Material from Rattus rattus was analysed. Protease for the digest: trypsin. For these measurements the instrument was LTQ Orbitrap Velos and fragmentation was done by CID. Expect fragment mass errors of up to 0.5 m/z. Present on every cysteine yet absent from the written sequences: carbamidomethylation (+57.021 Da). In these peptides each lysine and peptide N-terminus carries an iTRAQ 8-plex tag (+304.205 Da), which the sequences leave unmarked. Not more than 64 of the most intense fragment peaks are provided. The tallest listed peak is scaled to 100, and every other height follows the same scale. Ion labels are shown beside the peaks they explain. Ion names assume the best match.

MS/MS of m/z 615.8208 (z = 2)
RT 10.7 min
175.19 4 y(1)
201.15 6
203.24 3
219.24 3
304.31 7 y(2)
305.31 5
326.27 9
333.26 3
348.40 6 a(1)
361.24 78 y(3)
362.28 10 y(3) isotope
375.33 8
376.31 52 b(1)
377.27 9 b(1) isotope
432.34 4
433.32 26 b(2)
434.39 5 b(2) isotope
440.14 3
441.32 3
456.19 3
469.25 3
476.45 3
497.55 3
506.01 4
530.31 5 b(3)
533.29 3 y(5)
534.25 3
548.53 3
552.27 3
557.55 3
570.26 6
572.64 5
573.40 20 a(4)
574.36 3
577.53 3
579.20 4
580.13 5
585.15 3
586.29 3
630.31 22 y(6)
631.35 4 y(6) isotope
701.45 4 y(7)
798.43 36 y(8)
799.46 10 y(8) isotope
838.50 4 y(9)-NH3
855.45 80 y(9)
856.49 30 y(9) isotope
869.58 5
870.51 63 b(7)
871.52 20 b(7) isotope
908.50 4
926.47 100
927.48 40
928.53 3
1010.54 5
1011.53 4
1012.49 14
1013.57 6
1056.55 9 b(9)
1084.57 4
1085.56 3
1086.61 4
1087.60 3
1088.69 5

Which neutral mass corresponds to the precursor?
By the relation M = (m/z − 1.00728) × 2, M is 1229.627 Da.

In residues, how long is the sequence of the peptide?
10 residues in total.

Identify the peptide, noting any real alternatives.
AGPAPGDGER
ID confidence: 0.99

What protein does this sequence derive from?
Arsenite-resistance protein 2 (Srrt, A0A8I6AM26, Rattus norvegicus), residues 291 to 300 (not unique: other genes encoding it, 1).

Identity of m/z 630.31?
The signal at m/z 630.31 is annotated y(6): the last 6 residues (PGDGER), charge 1+.